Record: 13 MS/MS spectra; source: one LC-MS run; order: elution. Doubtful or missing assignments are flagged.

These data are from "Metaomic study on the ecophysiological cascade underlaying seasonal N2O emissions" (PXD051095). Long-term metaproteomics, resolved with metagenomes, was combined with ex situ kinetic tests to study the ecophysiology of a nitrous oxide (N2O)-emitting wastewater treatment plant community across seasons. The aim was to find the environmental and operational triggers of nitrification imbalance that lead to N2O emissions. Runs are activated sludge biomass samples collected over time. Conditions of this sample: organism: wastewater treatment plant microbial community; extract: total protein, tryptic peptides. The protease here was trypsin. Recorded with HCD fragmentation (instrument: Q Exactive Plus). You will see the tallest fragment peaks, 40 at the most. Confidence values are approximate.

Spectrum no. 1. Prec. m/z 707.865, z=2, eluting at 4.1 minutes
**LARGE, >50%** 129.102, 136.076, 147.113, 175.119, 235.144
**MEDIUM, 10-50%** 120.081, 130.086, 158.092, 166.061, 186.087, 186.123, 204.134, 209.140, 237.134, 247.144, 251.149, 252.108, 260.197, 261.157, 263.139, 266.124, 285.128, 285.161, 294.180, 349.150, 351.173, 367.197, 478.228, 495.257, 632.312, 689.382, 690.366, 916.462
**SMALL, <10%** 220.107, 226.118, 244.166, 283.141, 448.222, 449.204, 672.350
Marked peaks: 129.102 y1-18; 130.086 y1-17; 136.076 Imm-Y; 147.113 y1; 186.123 y2-18; 204.134 y2; 209.140 internal VH-28; 235.144 a2; 237.134 internal VH; 252.108 internal HN; 263.139 b2; 266.124 internal HQ; 349.150 internal QYG; 367.197 y3; 478.228 y4-17; 495.257 y4; 632.312 y5; 916.462 y8
Likeliest peptide: YVVHNVAHQYGK
ID confidence: confident, 99%

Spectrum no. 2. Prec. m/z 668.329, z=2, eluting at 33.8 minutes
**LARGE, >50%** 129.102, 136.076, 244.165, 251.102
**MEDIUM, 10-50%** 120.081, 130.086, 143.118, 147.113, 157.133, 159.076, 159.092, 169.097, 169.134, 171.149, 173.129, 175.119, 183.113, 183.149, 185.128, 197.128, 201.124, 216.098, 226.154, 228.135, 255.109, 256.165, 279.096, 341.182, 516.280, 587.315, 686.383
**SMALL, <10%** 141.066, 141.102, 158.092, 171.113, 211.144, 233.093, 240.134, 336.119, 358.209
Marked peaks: 129.102 y1-18; 130.086 y1-17; 136.076 Imm-Y; 141.066 internal GT-18; 143.118 internal VA-28; 147.113 y1; 159.076 internal GT; 171.113 internal VA; 216.098 internal TN; 226.154 y2-18; 228.135 internal VAG; 244.165 y2; 251.102 a2; 279.096 b2; 336.119 b3; 341.182 y3-17; 358.209 y3; 516.280 y5; 587.315 y6; 686.383 y7
Likeliest peptide: DYGTNVVAGTNPK
ID confidence: confident, 99%

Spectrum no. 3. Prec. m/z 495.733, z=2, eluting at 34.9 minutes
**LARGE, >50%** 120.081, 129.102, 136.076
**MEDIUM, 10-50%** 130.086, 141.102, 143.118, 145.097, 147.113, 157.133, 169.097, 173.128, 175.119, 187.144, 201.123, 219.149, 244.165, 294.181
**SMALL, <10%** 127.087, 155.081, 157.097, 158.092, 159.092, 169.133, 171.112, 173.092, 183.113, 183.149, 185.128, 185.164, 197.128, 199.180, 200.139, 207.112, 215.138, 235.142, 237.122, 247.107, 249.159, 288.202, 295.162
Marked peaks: 120.081 Imm-F; 129.102 y1-18; 130.086 y1-17; 136.076 Imm-Y; 145.097 a2; 147.113 y1; 155.081 b2-18; 173.092 b2; 294.181 y2
Likeliest peptide: ATYTMEFK
ID confidence: unlikely, 35%
Also possible: something else [likely, 65%]

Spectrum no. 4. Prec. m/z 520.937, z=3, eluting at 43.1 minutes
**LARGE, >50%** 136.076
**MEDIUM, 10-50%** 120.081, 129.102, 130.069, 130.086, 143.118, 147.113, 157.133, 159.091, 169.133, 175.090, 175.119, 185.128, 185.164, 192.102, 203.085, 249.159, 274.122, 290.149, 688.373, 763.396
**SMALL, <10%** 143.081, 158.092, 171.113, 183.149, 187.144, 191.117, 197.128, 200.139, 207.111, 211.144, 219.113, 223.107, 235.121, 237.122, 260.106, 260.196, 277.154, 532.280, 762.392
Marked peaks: 158.092 y1-17; 175.090 a2; 175.119 y1; 203.085 b2; 274.122 b3; 290.149 y2; 532.280 y5; 688.373 y7
Likeliest peptide: MAAIMQNLGVGKGDR
ID confidence: probable, 90%

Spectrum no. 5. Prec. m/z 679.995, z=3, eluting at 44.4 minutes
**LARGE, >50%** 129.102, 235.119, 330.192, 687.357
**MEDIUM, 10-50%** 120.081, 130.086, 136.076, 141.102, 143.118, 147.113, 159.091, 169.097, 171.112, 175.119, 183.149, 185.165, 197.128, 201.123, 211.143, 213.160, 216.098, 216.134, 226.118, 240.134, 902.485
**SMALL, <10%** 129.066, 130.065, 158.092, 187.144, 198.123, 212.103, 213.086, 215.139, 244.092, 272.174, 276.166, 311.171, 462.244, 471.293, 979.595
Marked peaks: 158.092 y1-17; 159.091 Imm-W; 175.119 y1; 235.119 b2; 276.166 y2; 330.192 b3-18; 462.244 y3; 687.357 y5; 902.485 y7
Likeliest peptide: HPLWEETNESKPQWTR
ID confidence: probable, 90%

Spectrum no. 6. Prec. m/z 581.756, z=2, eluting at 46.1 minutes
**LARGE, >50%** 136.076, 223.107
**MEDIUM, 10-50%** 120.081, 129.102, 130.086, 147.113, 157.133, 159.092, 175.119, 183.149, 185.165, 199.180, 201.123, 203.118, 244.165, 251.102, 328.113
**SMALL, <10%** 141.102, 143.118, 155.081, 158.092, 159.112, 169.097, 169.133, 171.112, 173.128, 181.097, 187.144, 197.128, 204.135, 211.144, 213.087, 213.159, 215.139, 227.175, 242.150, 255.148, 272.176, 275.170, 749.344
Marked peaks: 120.081 Imm-F; 129.102 y1-18; 130.086 y1-17; 136.076 Imm-Y; 147.113 y1; 204.135 y2; 213.087 internal PD; 223.107 a2; 251.102 b2; 275.170 y3; 328.113 internal PDD; 749.344 y7
Likeliest peptide: SYYPDDFAGK
ID confidence: confident, 99%

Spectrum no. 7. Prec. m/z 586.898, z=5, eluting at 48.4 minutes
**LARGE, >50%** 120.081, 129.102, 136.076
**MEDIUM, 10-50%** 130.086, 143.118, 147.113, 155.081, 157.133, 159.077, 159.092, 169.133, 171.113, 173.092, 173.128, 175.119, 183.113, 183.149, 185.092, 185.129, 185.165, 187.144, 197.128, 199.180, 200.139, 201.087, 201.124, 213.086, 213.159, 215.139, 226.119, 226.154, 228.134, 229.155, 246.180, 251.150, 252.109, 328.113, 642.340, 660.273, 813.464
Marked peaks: 120.081 Imm-F; 129.102 y1-18; 130.086 y1-17; 147.113 y1; 173.092 a2; 173.128 y3(2+); 201.087 b2; 229.155 y2-17; 246.180 y2; 328.113 internal DPD; 813.464 y7
Likeliest peptide: AENKDADPDDPKSTLGVLHNPHSFVVK
ID confidence: possible, 60%
Also possible: something else [possible, 40%]

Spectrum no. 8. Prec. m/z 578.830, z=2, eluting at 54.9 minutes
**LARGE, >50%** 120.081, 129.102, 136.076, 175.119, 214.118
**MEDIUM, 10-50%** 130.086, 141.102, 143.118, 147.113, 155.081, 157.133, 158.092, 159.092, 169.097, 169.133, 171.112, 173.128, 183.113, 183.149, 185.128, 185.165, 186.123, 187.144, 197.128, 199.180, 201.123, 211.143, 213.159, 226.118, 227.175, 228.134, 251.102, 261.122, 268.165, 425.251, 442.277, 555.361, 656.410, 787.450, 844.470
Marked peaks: 158.092 y1-17; 175.119 y1; 186.123 a3; 214.118 b3; 268.165 internal PVA; 425.251 y4-17; 442.277 y4; 555.361 y5; 656.410 y6; 787.450 y7; 844.470 y8
Likeliest peptide: GGVVGMTLPVAR
ID confidence: confident, 99%

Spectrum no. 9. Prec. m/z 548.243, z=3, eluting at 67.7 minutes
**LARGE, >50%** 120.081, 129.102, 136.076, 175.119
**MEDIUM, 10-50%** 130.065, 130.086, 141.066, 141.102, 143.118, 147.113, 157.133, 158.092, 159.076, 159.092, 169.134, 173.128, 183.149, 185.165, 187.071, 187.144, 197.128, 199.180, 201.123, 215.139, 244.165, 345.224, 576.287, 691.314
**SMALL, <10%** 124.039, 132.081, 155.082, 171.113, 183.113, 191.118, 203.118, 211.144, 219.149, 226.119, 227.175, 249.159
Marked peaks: 136.076 Imm-Y; 158.092 y1-17; 159.076 a2; 159.092 Imm-W; 175.119 y1; 187.071 b2; 576.287 y4; 691.314 y5
Likeliest peptide: GESLTDYWDYTHR
ID confidence: probable, 90%

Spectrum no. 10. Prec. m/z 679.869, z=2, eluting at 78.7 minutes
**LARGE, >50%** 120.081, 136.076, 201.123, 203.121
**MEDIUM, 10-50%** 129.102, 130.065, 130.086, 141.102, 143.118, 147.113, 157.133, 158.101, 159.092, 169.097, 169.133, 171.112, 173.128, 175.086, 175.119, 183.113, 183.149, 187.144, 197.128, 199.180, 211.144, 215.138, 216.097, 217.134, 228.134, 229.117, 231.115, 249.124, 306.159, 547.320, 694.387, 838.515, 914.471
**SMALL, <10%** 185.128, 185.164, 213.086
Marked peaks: 129.102 y1-18; 130.086 y1-17; 147.113 y1; 203.121 a2; 231.115 b2
Likeliest peptide: MVEGVNLLADAVK
ID confidence: unlikely, 30%
Also possible: MVEGVNILADAVK [unlikely, 30%]; something else [possible, 40%]
These differ only by I and L, which have the same mass.

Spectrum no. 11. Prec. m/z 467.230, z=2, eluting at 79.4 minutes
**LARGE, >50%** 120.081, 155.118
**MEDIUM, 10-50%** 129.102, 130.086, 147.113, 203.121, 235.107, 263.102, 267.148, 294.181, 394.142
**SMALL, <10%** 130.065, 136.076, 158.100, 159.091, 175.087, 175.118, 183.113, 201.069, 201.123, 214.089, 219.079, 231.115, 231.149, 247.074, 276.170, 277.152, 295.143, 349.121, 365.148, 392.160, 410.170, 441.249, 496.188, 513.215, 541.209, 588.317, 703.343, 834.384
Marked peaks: 120.081 Imm-F; 129.102 y1-18; 130.086 y1-17; 147.113 y1; 203.121 a2; 219.079 internal MD-28; 231.115 b2; 235.107 internal DF-28; 247.074 internal MD; 263.102 internal DF; 267.148 internal FF-28; 276.170 y2-18; 277.152 y2-17; 294.181 y2; 295.143 internal FF; 394.142 internal MDF; 410.170 internal DFF; 441.249 y3; 541.209 internal MDFF; 588.317 y4; 703.343 y5; 834.384 y6
Likeliest peptide: VMDFFFK
ID confidence: confident, 98%

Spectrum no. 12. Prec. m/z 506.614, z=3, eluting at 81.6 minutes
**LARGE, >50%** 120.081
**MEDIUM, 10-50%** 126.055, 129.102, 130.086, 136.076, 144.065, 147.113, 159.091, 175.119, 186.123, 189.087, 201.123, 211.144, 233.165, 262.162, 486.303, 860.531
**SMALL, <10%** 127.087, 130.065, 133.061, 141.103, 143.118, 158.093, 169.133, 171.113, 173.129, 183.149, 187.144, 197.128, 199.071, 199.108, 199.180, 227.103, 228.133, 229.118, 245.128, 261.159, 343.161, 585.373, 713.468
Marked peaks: 120.081 Imm-F; 158.093 y1-17; 175.119 y1; 186.123 y3-18(2+); 189.087 a2; 199.071 b2-18; 343.161 internal DLN; 486.303 y4; 585.373 y5; 713.468 y6; 860.531 y7
Likeliest peptide: DTDLNVFKVPTLR
ID confidence: probable, 90%

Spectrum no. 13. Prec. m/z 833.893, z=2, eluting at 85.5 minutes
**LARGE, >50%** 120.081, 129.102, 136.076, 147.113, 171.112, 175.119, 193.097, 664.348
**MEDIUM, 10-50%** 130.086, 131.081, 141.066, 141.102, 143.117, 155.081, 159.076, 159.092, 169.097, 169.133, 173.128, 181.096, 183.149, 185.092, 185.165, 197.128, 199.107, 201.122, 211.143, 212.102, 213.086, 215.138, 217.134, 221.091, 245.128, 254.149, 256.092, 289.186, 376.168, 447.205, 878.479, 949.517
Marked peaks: 120.081 Imm-F; 129.102 y1-18; 130.086 y1-17; 131.081 a2; 141.066 b2-18; 147.113 y1; 159.076 b2; 201.122 y2-17; 256.092 b3-18; 289.186 y3; 376.168 internal PFM; 447.205 internal PFMA; 664.348 y6; 878.479 y8; 949.517 y9
Likeliest peptide: GTDDPTMATLPFMAAK
ID confidence: probable, 90%